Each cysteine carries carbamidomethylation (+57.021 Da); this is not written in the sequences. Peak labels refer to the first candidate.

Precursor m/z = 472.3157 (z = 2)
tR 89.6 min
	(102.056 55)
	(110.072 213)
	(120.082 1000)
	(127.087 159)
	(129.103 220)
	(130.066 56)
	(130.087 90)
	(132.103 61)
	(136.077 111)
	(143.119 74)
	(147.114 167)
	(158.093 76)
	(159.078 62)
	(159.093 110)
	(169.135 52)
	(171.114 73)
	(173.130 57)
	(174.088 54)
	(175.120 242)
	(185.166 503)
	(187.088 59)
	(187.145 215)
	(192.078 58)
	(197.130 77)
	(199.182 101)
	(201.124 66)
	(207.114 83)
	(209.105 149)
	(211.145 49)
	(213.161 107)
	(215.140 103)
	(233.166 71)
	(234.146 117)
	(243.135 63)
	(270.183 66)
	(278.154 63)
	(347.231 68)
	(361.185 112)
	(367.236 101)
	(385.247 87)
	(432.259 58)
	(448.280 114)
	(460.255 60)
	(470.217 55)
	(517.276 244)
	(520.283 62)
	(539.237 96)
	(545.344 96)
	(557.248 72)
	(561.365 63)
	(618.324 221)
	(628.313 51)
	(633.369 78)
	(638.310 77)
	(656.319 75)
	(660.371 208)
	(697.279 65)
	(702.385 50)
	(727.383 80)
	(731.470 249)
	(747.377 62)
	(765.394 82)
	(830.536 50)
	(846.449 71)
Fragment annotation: 129.103 y1-H2O+, 130.087 y1-NH3+, 147.114 y1+, 185.166 a2+, 213.161 b2+, 234.146 y2+, 270.183 b3+, 347.231 y3+, 385.247 internal GLIT, 448.280 y4+, 561.365 y5+, 731.470 y7+, 830.536 y8+
Top candidate: LVGLITLSK
Reliability: firm
Monoisotopic mass: 942.6114 Da | Precursor mass error: +5.8 ppm | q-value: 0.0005 | Taxon: Candida albicans

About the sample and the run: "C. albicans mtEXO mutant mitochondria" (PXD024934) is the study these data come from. This sample is of Candida albicans origin. Recorded for this sample: material: isolated mitochondria; extract: FASP trypsin digest. Proteolysis: trypsin. Instrument and fragmentation method: LTQ Orbitrap Elite, HCD.